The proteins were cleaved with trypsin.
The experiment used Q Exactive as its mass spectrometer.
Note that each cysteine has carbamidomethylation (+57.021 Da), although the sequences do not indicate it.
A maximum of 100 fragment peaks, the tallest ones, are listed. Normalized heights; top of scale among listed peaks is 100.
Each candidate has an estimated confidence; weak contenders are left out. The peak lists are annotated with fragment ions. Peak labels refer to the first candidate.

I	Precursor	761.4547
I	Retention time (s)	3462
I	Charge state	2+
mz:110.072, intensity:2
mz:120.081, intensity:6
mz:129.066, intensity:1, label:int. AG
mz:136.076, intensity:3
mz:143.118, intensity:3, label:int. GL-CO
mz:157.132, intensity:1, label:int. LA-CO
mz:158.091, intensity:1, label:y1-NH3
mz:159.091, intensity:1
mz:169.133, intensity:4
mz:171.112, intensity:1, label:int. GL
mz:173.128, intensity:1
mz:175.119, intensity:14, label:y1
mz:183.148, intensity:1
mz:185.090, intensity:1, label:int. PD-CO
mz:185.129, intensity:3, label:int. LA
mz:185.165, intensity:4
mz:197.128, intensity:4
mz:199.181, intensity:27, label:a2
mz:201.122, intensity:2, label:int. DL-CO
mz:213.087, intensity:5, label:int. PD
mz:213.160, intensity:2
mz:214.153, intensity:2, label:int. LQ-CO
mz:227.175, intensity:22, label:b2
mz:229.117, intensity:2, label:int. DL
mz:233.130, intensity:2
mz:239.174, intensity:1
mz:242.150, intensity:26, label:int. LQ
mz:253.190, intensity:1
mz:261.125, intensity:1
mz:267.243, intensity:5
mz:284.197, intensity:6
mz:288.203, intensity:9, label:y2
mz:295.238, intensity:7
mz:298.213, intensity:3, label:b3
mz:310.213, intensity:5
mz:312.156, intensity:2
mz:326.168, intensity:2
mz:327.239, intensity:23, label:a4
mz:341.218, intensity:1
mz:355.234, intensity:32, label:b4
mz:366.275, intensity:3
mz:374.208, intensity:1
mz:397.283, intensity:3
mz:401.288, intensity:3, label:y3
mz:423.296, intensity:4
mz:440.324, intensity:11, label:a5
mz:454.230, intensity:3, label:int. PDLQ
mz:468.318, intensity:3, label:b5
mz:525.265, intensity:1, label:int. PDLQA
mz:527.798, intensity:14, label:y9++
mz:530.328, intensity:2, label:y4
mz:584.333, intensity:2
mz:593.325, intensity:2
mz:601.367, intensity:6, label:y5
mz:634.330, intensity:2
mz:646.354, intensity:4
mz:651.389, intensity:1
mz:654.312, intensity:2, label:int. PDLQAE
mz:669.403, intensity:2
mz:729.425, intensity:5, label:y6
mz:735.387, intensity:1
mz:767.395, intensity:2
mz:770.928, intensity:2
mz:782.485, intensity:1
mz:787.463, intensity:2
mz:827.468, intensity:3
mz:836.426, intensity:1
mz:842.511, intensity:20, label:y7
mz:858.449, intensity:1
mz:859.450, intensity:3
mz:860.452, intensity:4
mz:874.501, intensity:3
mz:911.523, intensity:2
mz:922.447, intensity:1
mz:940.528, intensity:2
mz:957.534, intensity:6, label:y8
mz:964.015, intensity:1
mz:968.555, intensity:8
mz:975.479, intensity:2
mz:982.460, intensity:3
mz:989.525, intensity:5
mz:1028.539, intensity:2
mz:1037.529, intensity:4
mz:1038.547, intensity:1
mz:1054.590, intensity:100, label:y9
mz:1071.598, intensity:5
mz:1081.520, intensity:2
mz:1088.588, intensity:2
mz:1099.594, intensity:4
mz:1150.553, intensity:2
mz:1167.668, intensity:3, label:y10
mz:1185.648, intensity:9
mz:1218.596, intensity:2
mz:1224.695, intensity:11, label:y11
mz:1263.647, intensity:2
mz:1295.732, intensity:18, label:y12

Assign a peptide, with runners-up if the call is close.
ILAGLPDLQAEILR
ID confidence: 0.99

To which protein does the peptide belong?
Uncharacterized protein (FRAAL2500, Q0RMU9), residues 54 to 67.

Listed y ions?
y1, y2, y3, y4, y5, y6, y7, y8, y9, y10, y11 and y12.

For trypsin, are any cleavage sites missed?
The peptide contains none.

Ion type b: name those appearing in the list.
b2, b3, b4 and b5.